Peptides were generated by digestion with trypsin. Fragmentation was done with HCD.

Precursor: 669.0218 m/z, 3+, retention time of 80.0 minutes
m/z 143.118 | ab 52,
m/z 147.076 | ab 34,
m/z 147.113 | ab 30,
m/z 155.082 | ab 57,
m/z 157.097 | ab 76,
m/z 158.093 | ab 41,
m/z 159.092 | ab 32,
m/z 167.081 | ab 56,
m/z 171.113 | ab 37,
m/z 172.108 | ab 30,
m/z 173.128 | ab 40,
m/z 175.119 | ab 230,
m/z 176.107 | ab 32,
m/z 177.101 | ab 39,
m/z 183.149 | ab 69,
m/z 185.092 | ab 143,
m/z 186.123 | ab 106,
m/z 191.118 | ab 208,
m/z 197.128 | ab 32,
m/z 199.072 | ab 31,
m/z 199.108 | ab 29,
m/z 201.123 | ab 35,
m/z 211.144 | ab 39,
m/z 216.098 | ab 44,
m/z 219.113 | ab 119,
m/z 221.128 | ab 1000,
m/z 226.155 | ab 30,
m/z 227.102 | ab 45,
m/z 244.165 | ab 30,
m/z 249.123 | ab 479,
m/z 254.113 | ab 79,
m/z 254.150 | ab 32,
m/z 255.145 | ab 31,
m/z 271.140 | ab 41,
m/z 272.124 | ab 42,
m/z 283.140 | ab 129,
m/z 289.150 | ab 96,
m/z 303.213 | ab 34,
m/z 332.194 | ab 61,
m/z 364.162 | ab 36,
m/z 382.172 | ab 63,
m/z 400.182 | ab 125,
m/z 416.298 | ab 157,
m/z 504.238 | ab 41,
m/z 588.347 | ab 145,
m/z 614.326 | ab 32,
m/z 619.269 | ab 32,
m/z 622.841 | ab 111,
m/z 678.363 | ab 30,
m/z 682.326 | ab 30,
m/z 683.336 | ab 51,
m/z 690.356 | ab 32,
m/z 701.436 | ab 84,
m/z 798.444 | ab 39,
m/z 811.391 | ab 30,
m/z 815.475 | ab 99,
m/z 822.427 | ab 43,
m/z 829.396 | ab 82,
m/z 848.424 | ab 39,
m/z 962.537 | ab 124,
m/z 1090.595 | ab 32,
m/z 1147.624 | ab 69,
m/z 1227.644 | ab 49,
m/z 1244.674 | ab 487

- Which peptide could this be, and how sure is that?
  TFIPSSQPGQFNLGDIKR
Match confidence: high
Other contenders: -

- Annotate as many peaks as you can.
  internal-LG-28 143.12, internal-PG 155.08, internal-PS-28 157.10, y1-17 158.09, internal-PS-18 167.08, internal-LG 171.11, y1 175.12, internal-IP-28 183.15, internal-PS 185.09, internal-IP 211.14, internal-SQ 216.10, a2 221.13, b2 249.12, internal-PSS-18 254.11, internal-PSS 272.12, internal-QPG 283.14, y2 303.21, internal-PSSQ 400.18, y3 416.30, y5 588.35, y11-17(2+) 614.33, y11(2+) 622.84, y12-17(2+) 678.36, y6 701.44, y7-17 798.44, y7 815.48, y15(2+) 822.43, y8 962.54, y9 1090.60, y10 1147.62, y11-17 1227.64, y11 1244.67